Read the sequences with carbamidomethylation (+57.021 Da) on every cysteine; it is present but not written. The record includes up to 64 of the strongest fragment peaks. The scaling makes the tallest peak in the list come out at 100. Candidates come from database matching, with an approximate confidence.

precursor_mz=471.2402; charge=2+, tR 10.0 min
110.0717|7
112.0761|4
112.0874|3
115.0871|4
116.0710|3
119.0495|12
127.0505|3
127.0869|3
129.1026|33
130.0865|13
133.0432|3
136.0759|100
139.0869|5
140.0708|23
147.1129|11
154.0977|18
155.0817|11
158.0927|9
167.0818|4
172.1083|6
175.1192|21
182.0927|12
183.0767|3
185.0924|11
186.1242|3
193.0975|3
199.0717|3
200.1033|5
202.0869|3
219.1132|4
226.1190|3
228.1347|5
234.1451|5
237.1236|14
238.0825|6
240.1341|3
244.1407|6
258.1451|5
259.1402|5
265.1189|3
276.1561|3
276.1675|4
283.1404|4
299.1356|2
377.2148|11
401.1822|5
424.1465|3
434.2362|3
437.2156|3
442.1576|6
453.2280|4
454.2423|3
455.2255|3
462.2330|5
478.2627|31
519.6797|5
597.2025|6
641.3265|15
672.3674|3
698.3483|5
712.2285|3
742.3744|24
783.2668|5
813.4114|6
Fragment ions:
136.0759,immonium Y
478.2627,y4
742.3744,y6
175.1192,y1
641.3265,y5
237.1236,int TY-CO
182.0927,b2-H2O
377.2148,y3
158.0927,y1-NH3
172.1083,a2
813.4114,y7
200.1033,b2
259.1402,y2-NH3
462.2330,precursor-H2O 2+
276.1675,y2
283.1404,b3-H2O
183.0767,b2-NH3
112.0874,immonium R-NH3
265.1189,int TY
Match: QATYTTTR
Match probability: 99%
Mods: none; Elemental formula: C39H64N12O15; Share of listed intensity explained: 50%; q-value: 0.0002; Source protein: Mitochondrial 2-oxoglutarate/malate carrier protein (Slc25a11, Q9CR62); Residues: 91-98; Organism: Mus musculus; Order taken from the database: none

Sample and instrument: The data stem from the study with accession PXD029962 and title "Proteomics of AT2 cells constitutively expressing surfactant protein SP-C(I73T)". Taxon: Mus musculus. AT2 cells isolated, proteins extracted by MPLEx, reduced, alkylated, trypsin digested, C18 desalted; nanoLC (70 cm C18) on Q Exactive HF-X, data-dependent HCD, label-free. Sample details: strain: C57BL/6J; material: isolated lung alveolar type 2 cells; genotype: Sftpc I73T knock-in with Emc3 deletion in AT2 cells (I73T/CreERT;Emc3 flox/flox). Protein digestion was performed with trypsin. The fragments were produced by HCD.